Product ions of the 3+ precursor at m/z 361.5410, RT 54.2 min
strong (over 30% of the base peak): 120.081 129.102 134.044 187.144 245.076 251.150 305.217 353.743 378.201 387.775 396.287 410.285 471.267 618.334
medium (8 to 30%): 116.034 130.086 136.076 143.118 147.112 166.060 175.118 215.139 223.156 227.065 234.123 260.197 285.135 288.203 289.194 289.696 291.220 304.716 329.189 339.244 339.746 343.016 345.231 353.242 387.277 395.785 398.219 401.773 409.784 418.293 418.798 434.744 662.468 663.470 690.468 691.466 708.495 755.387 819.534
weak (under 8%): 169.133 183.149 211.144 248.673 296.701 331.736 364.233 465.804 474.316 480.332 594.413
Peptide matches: {"TILHFPQAR": 0.99}
Mods: none | Chemical formula: C50H79N15O12 | Precursor error: -1.9 ppm | Matched intensity: 23% | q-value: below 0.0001 | Source protein: Nucleolar pre-ribosomal-associated protein 1 isoform X2 (Urb1, A0A9J7GZC6) | Residues: 1632-1640 | Species: Cricetulus griseus | Observed mass: 1081.601 Da | Stretches of unproven order: T1-I2, P6-A8
Peak labels:
* 120.081 = immonium F
* 175.118 = y1
* 187.144 = a2
* 215.139 = b2
* 364.233 = internal ILH
* 378.201 = y6^2
* 398.219 = internal LHF
* 434.744 = y7^2
* 471.267 = y4
* 618.334 = y5
* 755.387 = y6

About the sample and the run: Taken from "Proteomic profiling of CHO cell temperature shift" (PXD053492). Organism: Cricetulus griseus. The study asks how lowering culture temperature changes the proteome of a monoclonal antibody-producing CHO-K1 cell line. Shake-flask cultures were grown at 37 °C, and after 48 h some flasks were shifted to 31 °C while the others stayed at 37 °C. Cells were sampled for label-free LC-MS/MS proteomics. Recorded for this sample: strain: CHO-K1 (monoclonal antibody producing); material: cells; medium: SFM-II; treatment: 37 °C (no shift). Enzyme used for proteolysis: trypsin. MS/MS on Orbitrap Eclipse, fragmentation by HCD.